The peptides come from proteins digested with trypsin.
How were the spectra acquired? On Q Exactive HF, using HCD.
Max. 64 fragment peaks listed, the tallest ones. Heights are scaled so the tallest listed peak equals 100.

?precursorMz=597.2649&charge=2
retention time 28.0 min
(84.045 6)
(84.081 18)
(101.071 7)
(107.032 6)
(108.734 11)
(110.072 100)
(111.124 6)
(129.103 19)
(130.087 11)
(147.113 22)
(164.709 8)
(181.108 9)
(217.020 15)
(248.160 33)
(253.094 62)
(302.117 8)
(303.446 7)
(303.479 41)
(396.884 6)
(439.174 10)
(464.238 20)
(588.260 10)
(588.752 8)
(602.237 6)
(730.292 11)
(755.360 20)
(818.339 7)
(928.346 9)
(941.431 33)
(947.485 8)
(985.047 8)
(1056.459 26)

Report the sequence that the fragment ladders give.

Since the precursor at m/z 597.2649 has charge 2+, its neutral mass is 1192.515 Da.

With water plus a proton (19.018) as the starting point, the y ladder from the C-terminus reads:
y1 147.113: +128.095 = K
y2 248.160: +101.047 = T
y4 464.238: +216.078 = maybe C + L/I, or D + T, or E + S; order not shown
y6 755.360: +291.122 = maybe Q + Y; order not shown
y7 941.431: +186.071 = W
y8 1056.459: +115.028 = D
From the final y ion to the whole peptide (MH+): 137.06 = H

The b series is read from the N-terminus and starts from a proton (1.007):
b2 253.094: +252.087 = maybe D + H; order not shown
b3 439.174: +186.080 = W
b4 602.237: +163.063 = Y
b5 730.292: +128.055 = Q

Combined: HDWYQ[216.078 Da]TK. These steps give only the mass of each gap.

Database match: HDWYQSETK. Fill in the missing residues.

Gap 216.078 -> SE (216.075)
Peptide mass: 1192.515 Da (calculated).

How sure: 99%
Matched peaks: 110.072 [H immonium], 253.094 [b2], 248.160 [y2], 941.431 [y7], 1056.459 [y8], 147.113 [y1], 755.360 [y6], 464.238 [y4], 129.103 [y1-H2O], 84.081 [K-NH3 immonium], 730.292 [b5], 130.087 [y1-NH3], 439.174 [b3], 588.260 [parent-H2O++], 928.346 [b7-H2O], 302.117 [int. DW], 588.752 [parent-NH3++], 101.071 [Q immonium], 602.237 [b4], 84.045 [E-H2O immonium]